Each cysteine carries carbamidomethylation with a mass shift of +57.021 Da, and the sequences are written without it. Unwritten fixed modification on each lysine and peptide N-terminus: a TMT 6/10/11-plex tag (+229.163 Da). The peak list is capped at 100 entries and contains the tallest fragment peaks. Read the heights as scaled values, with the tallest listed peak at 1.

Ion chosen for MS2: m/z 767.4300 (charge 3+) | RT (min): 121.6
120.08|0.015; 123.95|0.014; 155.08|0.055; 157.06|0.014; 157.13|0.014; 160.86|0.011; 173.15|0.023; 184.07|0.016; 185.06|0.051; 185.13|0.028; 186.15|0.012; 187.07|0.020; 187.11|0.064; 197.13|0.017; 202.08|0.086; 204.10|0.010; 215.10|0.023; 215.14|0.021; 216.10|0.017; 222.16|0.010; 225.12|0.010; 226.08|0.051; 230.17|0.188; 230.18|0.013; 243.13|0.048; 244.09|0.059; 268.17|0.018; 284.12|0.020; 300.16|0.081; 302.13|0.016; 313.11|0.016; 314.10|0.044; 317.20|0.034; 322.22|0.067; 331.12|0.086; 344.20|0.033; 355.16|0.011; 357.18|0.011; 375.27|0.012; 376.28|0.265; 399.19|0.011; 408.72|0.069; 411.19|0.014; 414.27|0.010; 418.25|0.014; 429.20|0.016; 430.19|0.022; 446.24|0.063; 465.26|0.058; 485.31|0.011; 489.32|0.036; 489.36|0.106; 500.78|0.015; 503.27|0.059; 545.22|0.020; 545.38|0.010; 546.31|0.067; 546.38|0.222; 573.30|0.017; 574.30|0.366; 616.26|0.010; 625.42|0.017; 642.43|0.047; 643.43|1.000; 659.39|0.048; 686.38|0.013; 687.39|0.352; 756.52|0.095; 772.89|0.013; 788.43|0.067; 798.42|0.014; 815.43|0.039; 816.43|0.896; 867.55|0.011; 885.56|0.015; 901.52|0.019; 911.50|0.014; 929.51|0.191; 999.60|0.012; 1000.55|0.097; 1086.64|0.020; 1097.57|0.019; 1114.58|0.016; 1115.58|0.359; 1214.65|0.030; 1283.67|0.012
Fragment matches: 376.28 -> y(1) | 489.36 -> y(2) | 546.38 -> y(3) | 643.43 -> y(4) | 322.22 -> y(4)(2+) | 756.52 -> y(5) | 885.56 -> y(6) | 999.60 -> y(7) | 1086.64 -> y(8) | 686.38 -> y(11)(2+) | 317.20 -> b(1) | 446.24 -> b(2) | 503.27 -> b(3) | 574.30 -> b(4) | 687.39 -> b(5) | 816.43 -> b(6) | 929.51 -> b(7) | 1000.55 -> b(8) | 1115.58 -> b(9) | 1214.65 -> b(10) | 625.42 -> y(4)-H2O | 867.55 -> y(6)-H2O | 798.42 -> b(6)-H2O | 911.50 -> b(7)-H2O | 1097.57 -> b(9)-H2O | 1283.67 -> b(11)-H2O | 418.25 -> a(2) | 546.31 -> a(4) | 659.39 -> a(5) | 788.43 -> a(6) | 901.52 -> a(7) | 155.08 -> int. PG | 157.13 -> int. AL-CO | 184.07 -> int. SN-H2O | 185.13 -> int. AL | 187.07 -> int. EG | 187.11 -> int. VS | 202.08 -> int. SN | 215.10 -> int. DV | 215.14 -> int. LE-CO | 216.10 -> int. NE-CO | 225.12 -> int. LE-H2O | 226.08 -> int. NE-H2O | 243.13 -> int. LE | 244.09 -> int. NE | 268.17 -> int. LPG | 284.12 -> int. DVS-H2O | 300.16 -> int. LAD | 302.13 -> int. DVS | 313.11 -> int. SNE-H2O | 331.12 -> int. SNE | 357.18 -> int. NEL | 429.20 -> int. ELAD | 430.19 -> int. VSNE | 230.17 -> whole tag
Likeliest peptide: SEGALELADVSNELPGLK 99%
Modified residues: only the fixed ones | Theoretical neutral mass: 2299.2677 Da | Precursor error: +0.2 ppm | Intensity explained: 89% | Source protein: RNA cytosine C(5)-methyltransferase NSUN2 (NSUN2, Q08J23) | Protein positions: 339-356 | Species: Homo sapiens | Residues whose order the peaks leave open: none

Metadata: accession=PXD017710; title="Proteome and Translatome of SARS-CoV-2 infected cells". The sample comes from Homo sapiens. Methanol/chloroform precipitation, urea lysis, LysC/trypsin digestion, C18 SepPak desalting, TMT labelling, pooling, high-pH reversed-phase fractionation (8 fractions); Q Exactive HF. Experimental condition: run type: fraction series; material: cells; fraction: 3. Proteins were subjected to digestion with trypsin. Measured on Q Exactive HF (HCD).